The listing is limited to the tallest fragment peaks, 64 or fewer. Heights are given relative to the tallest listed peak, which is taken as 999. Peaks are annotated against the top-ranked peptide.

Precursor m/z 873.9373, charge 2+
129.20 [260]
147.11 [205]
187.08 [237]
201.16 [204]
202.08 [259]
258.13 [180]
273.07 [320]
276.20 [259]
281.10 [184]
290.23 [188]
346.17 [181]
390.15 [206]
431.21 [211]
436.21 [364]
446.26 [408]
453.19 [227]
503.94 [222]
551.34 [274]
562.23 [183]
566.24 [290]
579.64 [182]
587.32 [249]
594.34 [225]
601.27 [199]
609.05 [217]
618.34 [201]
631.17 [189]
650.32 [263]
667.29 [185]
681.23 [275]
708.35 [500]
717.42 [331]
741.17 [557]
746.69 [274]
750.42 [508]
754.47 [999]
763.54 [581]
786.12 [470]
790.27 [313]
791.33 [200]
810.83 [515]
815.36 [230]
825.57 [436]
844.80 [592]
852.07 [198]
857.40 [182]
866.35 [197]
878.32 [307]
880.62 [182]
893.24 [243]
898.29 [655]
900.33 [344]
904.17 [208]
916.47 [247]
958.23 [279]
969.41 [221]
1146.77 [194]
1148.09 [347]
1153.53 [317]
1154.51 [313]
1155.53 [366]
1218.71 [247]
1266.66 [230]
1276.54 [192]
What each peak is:
ion	m/z
y1 +K	147.11
y2 +E	276.20
y4 +LG	446.26
y6 +AT	618.34
y8 +GD	790.27
y11 +SYL	1153.53
y12 +L	1266.66
b2 +SN	202.08
b3 +A	273.07
b6 +AHL	594.34
b7 +S	681.23
y1-H2O	129.20
y2-H2O	258.13
a5	453.19
a6	566.24
y8 isotope	791.33
What it could be:
#1 SNAAHLSYLGDATLGEK (confidence 99%)
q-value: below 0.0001; From protein: Bifunctional protein GlmU (glmU, Q118R6); Protein's organism: Trichodesmium erythraeum; Measured neutral mass: 1745.860 Da; Residues whose order the peaks leave open: S1-N2, A4-H5, Y8-L9, G10-D11, A12-T13, L14-G15

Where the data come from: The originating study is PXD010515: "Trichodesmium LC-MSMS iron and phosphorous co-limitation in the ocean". The sample was prepared from Trichodesmium erythraeum IMS101. Sample conditions: strain: IMS101. The enzyme used for digestion was trypsin. Acquisition was done on Orbitrap Fusion. Fragment tolerance: 0.5 m/z.